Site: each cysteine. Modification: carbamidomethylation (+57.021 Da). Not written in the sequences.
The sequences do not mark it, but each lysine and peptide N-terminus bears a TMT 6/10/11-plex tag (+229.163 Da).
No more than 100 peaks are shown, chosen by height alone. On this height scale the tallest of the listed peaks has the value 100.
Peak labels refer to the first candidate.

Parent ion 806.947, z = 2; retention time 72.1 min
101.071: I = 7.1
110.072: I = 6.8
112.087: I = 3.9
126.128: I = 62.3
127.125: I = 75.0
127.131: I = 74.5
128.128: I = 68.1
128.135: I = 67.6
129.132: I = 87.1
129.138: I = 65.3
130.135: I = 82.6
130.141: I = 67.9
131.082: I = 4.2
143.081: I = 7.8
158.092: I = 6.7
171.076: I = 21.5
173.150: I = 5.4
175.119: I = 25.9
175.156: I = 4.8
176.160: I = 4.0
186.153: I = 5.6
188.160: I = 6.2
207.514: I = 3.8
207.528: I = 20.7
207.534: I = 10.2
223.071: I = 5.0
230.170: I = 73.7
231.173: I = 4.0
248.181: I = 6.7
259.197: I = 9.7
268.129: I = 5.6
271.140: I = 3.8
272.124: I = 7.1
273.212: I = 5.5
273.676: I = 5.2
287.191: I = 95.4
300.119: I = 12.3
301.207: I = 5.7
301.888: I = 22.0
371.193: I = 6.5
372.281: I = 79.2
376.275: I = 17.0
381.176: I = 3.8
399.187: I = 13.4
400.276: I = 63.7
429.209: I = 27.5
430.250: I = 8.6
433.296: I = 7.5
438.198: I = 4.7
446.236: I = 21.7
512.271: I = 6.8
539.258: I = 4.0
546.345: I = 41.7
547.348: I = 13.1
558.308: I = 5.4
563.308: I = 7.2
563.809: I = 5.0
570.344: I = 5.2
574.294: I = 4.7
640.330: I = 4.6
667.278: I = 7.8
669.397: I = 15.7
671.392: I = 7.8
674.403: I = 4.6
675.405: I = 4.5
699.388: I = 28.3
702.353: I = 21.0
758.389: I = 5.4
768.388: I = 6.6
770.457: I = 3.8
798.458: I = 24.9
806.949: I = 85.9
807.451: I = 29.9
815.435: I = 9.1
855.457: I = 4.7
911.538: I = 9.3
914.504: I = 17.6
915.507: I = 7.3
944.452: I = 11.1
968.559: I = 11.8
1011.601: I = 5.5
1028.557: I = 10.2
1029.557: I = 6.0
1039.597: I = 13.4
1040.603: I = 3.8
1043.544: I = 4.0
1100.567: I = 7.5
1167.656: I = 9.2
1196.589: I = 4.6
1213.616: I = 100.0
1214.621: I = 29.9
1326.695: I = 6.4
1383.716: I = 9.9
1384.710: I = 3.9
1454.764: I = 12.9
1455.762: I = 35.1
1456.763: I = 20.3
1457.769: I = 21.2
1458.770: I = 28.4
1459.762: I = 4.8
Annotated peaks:
* 175.119 = y1 +R
* 446.236 = y4 +P[+15.9949]GT
* 574.294 = y5 +Q
* 702.353 = y7 +GA
* 815.435 = y8 +L
* 914.504 = y9 +V
* 1043.544 = y10 +E
* 1100.567 = y11 +G
* 1213.616 = y12 +P[+15.9949]
* 1326.695 = y13 +I
* 287.191 = b1 +G
* 400.276 = b2 +I
* 570.344 = b4 +P[+15.9949]G
* 699.388 = b5 +E
* 798.458 = b6 +V
* 911.538 = b7 +L
* 968.559 = b8 +G
* 1039.597 = b9 +A
* 1167.656 = b10 +Q
* 158.092 = y1-NH3
* 429.209 = y4-NH3
* 1196.589 = y12-NH3
* 259.197 = a1
* 372.281 = a2
* 671.392 = a5
* 770.457 = a6
* 1011.601 = a9
* 806.949 = precursor 2+
* 143.081 = P[+15.9949]G-CO internal
* 171.076 = P[+15.9949]G internal
* 272.124 = P[+15.9949]GT internal
* 300.119 = P[+15.9949]GE internal
* 399.187 = P[+15.9949]GEV internal
* 512.271 = P[+15.9949]GEVL internal
* 101.071 = immonium Q
* 112.087 = immonium R-NH3
* 230.170 = whole tag
* 126.128 = reporter
* 127.125 = reporter
* 127.131 = reporter
* 128.128 = reporter
* 128.135 = reporter
* 129.132 = reporter
* 129.138 = reporter
* 130.135 = reporter
* 130.141 = reporter
* 231.173 = whole tag iso1
* 807.451 = precursor 2+ iso1
* 915.507 = y9 iso1
* 1040.603 = b9 iso1
* 1214.621 = y12 iso1
Candidates, best first:
1) GIP[+15.9949]GEVLGAQP[+15.9949]GTR - 75%

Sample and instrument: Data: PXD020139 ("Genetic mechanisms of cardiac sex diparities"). Species of origin: Mus musculus. Conditions of this sample: material: heart; mixed conditions: sexes and strains or genotypes in one TMT set; fraction: 3. The digest was prepared with trypsin. MS/MS on Q Exactive HF, fragmentation by HCD.